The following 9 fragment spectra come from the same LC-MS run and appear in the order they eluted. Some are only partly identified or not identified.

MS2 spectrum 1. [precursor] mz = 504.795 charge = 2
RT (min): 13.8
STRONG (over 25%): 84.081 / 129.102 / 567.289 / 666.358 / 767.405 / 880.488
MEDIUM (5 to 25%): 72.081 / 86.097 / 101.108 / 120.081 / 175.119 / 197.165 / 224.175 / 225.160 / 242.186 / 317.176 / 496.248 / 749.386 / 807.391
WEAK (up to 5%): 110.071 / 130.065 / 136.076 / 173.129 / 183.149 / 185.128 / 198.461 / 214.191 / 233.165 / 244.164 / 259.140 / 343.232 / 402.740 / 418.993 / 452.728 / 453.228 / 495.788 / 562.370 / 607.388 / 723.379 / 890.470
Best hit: KLTVAGYTR, 99%
Intensity explained: 68%
Backbone bonds with an ion: 6 of 8
Source protein: Uncharacterized protein (SMACR_02523, A0A8S8ZLI7)
Position in protein: 607-615
Identified fragments: imm V = 72.08 | imm K-NH3 = 84.08 | imm L/I = 86.10 | a1+ = 101.11 | imm Y = 136.08 | y1+ = 175.12 | a2+ = 214.19 | b2-H2O+ = 224.18 | b2-NH3+ = 225.16 | b2+ = 242.19 | y2-NH3+ = 259.14 | b3+ = 343.23 | precursor-H2O++ = 495.79 | y4+ = 496.25 | y5+ = 567.29 | y6+ = 666.36 | y7+ = 767.41 | y8+ = 880.49

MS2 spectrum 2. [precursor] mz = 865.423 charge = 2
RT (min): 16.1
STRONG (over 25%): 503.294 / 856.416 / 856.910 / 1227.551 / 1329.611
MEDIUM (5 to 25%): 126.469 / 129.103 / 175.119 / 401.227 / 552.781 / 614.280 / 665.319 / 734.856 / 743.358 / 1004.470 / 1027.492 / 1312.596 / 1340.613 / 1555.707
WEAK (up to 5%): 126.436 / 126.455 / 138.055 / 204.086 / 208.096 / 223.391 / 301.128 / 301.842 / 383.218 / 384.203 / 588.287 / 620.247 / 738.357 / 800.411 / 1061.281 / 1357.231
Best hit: FPRPNNGTNNDLQSR, 99%
Intensity explained: 85%
Backbone bonds with an ion: 7 of 14
Source protein: Serine/threonine-protein phosphatase (SMACR_00915, A0A8S8ZPH6)
Position in protein: 193-207
Identified fragments: y1+ = 175.12 | b3-H2O+ = 383.22 | b3-NH3+ = 384.20 | b3+ = 401.23 | y4+ = 503.29 | b11++ = 614.28 | y12++ = 665.32 | b13++ = 734.86 | y13++ = 743.36 | precursor-H2O++ = 856.42 | precursor-NH3++ = 856.91 | y9+ = 1004.47 | b11+ = 1227.55 | y12-NH3+ = 1312.60 | y12+ = 1329.61 | b12+ = 1340.61 | b14+ = 1555.71

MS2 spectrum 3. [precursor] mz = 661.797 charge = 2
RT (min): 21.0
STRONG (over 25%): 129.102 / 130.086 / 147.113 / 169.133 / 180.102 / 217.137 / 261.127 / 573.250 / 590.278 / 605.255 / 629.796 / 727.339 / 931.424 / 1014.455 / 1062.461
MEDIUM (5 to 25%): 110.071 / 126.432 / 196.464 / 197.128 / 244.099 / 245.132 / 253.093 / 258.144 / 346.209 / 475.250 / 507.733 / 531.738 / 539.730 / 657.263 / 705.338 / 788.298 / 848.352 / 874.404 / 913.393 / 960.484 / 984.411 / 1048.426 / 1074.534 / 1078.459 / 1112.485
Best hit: LM[Oxidation]MGFHDEAQK, 98%
Intensity explained: 64%
Backbone bonds with an ion: 10 of 10
Source protein: V-type proton ATPase catalytic subunit A (SMACR_07533, A0A8S8ZUJ3)
Position in protein: 762-772
Identified fragments: imm H = 110.07 | y1-H2O+ = 129.10 | y1-NH3+ = 130.09 | y1+ = 147.11 | b2-CH4SO+ = 197.13 | HD internal = 253.09 | y2-NH3+ = 258.14 | b2+ = 261.13 | y3+ = 346.21 | y4+ = 475.25 | y9++ = 531.74 | y5-NH3+ = 573.25 | y5+ = 590.28 | y10++ = 605.26 | precursor-CH4SO++ = 629.80 | y6+ = 727.34 | y7+ = 874.40 | b8-CH4SO+ = 913.39 | y8+ = 931.42 | b9+ = 1048.43 | y9+ = 1062.46 | b10-CH4SO+ = 1112.49

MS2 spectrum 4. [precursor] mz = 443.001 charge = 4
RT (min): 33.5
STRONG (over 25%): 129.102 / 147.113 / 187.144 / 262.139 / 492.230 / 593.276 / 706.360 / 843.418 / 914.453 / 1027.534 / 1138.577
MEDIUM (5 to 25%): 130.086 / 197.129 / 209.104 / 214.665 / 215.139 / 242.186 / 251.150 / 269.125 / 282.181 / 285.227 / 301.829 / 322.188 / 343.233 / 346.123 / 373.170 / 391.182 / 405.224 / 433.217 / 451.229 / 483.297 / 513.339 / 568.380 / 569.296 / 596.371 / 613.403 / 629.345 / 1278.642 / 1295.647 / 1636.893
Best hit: LKTLGTQLAHLTTEDK, 99%
Intensity explained: 86%
Backbone bonds with an ion: 12 of 15
Source protein: Leukotriene A-4 hydrolase homolog (SMACR_09169, A0A8S9A0X3)
Position in protein: 696-711
Identified fragments: y1-H2O+ = 129.10 | y1-NH3+ = 130.09 | y1+ = 147.11 | TL-CO internal = 187.14 | TL-H2O internal = 197.13 | AH internal = 209.10 | TL internal = 215.14 | b2+ = 242.19 | HL internal = 251.15 | y2+ = 262.14 | LAH internal = 322.19 | b3+ = 343.23 | TED internal = 346.12 | y3-H2O+ = 373.17 | y3+ = 391.18 | y4+ = 492.23 | b5+ = 513.34 | y10-H2O++ = 569.30 | y5+ = 593.28 | b6-H2O+ = 596.37 | y6+ = 706.36 | y7+ = 843.42 | y8+ = 914.45 | y9+ = 1027.53 | y10-NH3+ = 1138.58 | y12-H2O+ = 1295.65

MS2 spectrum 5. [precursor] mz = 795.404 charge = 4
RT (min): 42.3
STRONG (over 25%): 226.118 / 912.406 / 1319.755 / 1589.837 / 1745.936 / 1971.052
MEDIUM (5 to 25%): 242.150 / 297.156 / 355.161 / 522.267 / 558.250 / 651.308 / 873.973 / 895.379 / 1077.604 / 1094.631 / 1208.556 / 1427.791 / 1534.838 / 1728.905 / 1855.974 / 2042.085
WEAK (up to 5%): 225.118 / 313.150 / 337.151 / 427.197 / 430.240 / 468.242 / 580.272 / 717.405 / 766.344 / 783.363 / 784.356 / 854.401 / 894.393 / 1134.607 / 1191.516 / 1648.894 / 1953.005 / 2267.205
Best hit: LQNSDPQEPQAPQPNTNPQPLAQVRPTGR, 90%
Intensity explained: 86%
Backbone bonds with an ion: 13 of 28
Source protein: FAD/NAD(P)-binding domain-containing protein (SMACR_08516, A0A8S8ZU78)
Position in protein: 298-326
Identified fragments: PQ internal = 226.12 | b2+ = 242.15 | PQA internal = 297.16 | PNT internal = 313.15 | PQE-H2O internal = 337.15 | PQE internal = 355.16 | y4+ = 430.24 | PQAPQ internal = 522.27 | b5+ = 558.25 | PQEPQ internal = 580.27 | PQEPQA internal = 651.31 | y13++ = 717.41 | b7-NH3+ = 766.34 | b7+ = 783.36 | b8-H2O+ = 894.39 | b8-NH3+ = 895.38 | b8+ = 912.41 | y10-NH3+ = 1077.60 | y10+ = 1094.63 | b11-NH3+ = 1191.52 | b11+ = 1208.56 | y12+ = 1319.76 | y14+ = 1534.84 | y15+ = 1648.89 | y16-NH3+ = 1728.91 | y16+ = 1745.94 | y17-H2O+ = 1855.97 | y18+ = 1971.05 | y19+ = 2042.09 | y21+ = 2267.21

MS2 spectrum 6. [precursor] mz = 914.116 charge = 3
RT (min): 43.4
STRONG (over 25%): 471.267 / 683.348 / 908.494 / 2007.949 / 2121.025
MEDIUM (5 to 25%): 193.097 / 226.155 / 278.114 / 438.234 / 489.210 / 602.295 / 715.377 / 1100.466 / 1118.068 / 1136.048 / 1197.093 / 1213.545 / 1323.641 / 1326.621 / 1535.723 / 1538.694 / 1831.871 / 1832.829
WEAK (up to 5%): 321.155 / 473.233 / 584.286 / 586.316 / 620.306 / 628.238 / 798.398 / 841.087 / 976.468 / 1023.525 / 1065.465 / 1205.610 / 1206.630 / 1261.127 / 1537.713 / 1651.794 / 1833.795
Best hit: GYGAGTIIGGTKEPDNWDPKPDPQAR, 90%
Intensity explained: 77%
Backbone bonds with an ion: 9 of 25
Source protein: FAD dependent oxidoreductase domain-containing protein (SMACR_02862, A0A8S8ZS38)
Position in protein: 274-299
Identified fragments: a2+ = 193.10 | PK internal = 226.16 | b3+ = 278.11 | DPKP internal = 438.23 | y4+ = 471.27 | b6-H2O+ = 489.21 | b7-H2O+ = 602.30 | b7+ = 620.31 | PDNWD internal = 628.24 | y6+ = 683.35 | b8-H2O+ = 715.38 | y8+ = 908.49 | y9+ = 1023.53 | b13+ = 1205.61 | y11+ = 1323.64 | y13+ = 1535.72 | b18+ = 1832.83 | y18+ = 2007.95 | y19+ = 2121.03

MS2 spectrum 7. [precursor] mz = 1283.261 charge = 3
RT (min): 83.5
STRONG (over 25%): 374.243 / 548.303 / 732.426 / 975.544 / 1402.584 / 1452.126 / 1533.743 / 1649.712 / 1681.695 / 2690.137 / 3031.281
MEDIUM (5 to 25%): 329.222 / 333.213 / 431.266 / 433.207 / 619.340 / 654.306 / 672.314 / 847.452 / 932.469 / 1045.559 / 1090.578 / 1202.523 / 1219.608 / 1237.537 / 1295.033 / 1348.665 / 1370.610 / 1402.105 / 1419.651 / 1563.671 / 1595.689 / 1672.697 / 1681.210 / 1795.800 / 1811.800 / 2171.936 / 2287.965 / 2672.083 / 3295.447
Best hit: IIFLGDGTEVLTDADDTEM[Oxidation]FDNAEEDKDLASQVSK, 99%
Intensity explained: 68%
Backbone bonds with an ion: 19 of 34
Source protein: Protein phosphatase 2C homolog 2 (SMACR_06516, A0A8S8ZGC1)
Position in protein: 364-398
Identified fragments: y3+ = 333.21 | b3+ = 374.24 | IFLG internal = 431.27 | FLGD internal = 433.21 | y5+ = 548.30 | y6+ = 619.34 | y7+ = 732.43 | y8+ = 847.45 | y9+ = 975.54 | b10+ = 1045.56 | y10+ = 1090.58 | y11+ = 1219.61 | y22++ = 1237.54 | y23++ = 1295.03 | y12+ = 1348.67 | y25++ = 1402.11 | y14+ = 1533.74 | y31-NH3++ = 1672.70 | y31++ = 1681.21 | y16+ = 1795.80 | y20+ = 2287.97 | y24-H2O+ = 2672.08 | y24+ = 2690.14 | y27+ = 3031.28

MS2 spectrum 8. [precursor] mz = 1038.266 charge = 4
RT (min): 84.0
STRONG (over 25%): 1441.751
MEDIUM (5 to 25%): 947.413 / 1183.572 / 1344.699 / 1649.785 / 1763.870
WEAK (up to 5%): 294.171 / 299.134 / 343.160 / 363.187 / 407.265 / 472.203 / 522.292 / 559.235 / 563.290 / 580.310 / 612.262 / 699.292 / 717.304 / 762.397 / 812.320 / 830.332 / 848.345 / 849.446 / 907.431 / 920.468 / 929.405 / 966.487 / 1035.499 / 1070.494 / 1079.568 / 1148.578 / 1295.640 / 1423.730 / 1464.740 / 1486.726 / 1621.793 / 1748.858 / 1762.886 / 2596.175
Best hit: DVQESASMVPNSPAIPSHIQTENYIPPVLDASSQAITDK, 90%
Intensity explained: 75%
Backbone bonds with an ion: 14 of 38
Source protein: Uncharacterized protein (SMACR_04373, A0A8S8ZHL8)
Position in protein: 126-164
Identified fragments: PNS internal = 299.13 | b3+ = 343.16 | y3+ = 363.19 | IPPV internal = 407.27 | b4+ = 472.20 | PPVLD internal = 522.29 | b5+ = 559.24 | PSHIQ internal = 563.29 | PNSPAI internal = 580.31 | b6-H2O+ = 612.26 | b7-H2O+ = 699.29 | b7+ = 717.30 | y7+ = 762.40 | b8-H2O+ = 830.33 | b8+ = 848.35 | y9+ = 920.47 | b9-H2O+ = 929.41 | b9+ = 947.41 | y10+ = 1035.50 | y11+ = 1148.58 | y13+ = 1344.70 | y14-H2O+ = 1423.73 | y14+ = 1441.75 | b24+ = 2596.18

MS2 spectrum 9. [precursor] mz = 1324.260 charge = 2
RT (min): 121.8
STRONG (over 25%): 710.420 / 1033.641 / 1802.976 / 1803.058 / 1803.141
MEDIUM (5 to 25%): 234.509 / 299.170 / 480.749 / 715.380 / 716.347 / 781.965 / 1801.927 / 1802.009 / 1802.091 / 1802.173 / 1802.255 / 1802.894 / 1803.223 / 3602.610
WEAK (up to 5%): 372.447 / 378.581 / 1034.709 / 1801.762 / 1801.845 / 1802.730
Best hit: INALYGTIPTIENLTPLLPPLLDR, 60% or something else, 40%
Identified fragments: b3+ = 299.17 | y6+ = 710.42 | b7-H2O+ = 715.38 | y9+ = 1033.64 | y16+ = 1802.01

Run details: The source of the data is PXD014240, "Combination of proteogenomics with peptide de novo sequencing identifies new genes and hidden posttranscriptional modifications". Sample from Sordaria macrospora. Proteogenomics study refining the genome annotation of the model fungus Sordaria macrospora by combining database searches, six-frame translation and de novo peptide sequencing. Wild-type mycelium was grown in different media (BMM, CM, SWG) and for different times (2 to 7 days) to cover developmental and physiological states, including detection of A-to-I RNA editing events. The sample: strain: R19027 (wild type); genotype: wild type; genome: PRJNA391581; material: mycelium; time: 7 days; medium: BMM liquid medium; method: trypsin digestion, pH 8. Protein cleavage by trypsin.